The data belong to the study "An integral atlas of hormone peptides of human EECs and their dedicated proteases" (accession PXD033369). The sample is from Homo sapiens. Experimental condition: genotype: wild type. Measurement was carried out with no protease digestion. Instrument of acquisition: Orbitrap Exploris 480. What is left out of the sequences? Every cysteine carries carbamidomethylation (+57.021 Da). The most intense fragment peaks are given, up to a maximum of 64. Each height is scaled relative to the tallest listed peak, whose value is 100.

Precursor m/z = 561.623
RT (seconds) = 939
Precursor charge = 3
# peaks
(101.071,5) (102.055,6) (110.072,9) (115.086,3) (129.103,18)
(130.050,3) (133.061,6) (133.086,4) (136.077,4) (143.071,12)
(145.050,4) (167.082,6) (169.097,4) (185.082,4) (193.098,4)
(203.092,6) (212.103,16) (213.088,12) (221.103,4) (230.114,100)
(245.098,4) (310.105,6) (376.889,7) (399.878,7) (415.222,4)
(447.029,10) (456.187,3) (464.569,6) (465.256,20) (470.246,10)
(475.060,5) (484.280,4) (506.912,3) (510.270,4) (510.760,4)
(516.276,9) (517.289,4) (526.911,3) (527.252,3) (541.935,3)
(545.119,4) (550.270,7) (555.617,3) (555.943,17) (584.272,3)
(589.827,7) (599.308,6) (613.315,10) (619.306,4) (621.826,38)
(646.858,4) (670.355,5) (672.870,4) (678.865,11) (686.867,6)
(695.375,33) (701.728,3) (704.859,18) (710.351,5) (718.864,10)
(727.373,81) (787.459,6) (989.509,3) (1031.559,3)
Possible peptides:
- RPPNPPKPM[+15.9949]PNPNPN: very high, 99%
Modifications: oxidation on M9 | Chemical formula: C73H115N23O21S | Calculated mass: 1681.8359 Da | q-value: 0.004 | Organism: Homo sapiens
Peak labels: [(133.06, "y1"), (230.11, "y2"), (465.26, "b4"), (787.46, "b7"), (1031.56, "b9"), (516.28, "b9²⁺"), (621.83, "b11²⁺"), (670.36, "b12²⁺"), (727.37, "b13²⁺"), (212.10, "y2-H2O"), (213.09, "y2-NH3"), (613.32, "b11-NH3²⁺"), (718.86, "b13-NH3²⁺"), (555.62, "precursor-H2O³⁺"), (555.94, "precursor-NH3³⁺"), (245.10, "internal-PM[+15.9949]"), (470.25, "internal-PKPM[+15.9949]")]